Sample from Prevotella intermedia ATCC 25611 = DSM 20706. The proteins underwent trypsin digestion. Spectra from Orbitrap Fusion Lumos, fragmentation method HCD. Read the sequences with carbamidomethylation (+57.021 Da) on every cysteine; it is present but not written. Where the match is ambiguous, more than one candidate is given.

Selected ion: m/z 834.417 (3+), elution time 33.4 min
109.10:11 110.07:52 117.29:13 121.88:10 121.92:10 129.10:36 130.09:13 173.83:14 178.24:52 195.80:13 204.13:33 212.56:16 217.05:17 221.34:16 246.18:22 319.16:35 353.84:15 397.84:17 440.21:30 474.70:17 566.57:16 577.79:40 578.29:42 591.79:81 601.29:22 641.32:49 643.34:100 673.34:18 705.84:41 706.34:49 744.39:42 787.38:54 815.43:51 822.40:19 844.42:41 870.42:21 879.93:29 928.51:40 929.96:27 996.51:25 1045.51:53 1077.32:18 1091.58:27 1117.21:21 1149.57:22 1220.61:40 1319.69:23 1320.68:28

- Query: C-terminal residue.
  Lysine (K)

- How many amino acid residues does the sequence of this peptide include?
  Residues: 22.

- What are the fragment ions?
  110.07,immonium H
129.10,y1-H2O
130.09,y1-NH3
204.13,y2
319.16,y3
440.21,int PNID
591.79,b10++
641.32,b11++
643.34,y6
705.84,b12++
706.34,b12++ iso1
744.39,y7
787.38,b13++
815.43,y8
870.42,b15-H2O++
928.51,y9
929.96,b16++
996.51,y18++
1045.51,b9
1091.58,y10
1149.57,b20++
1220.61,y11
1319.69,y12
1320.68,y12 iso1

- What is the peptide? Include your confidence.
  DKEHHEVGIHVEYLATPNIDGK
Posterior probability: 99%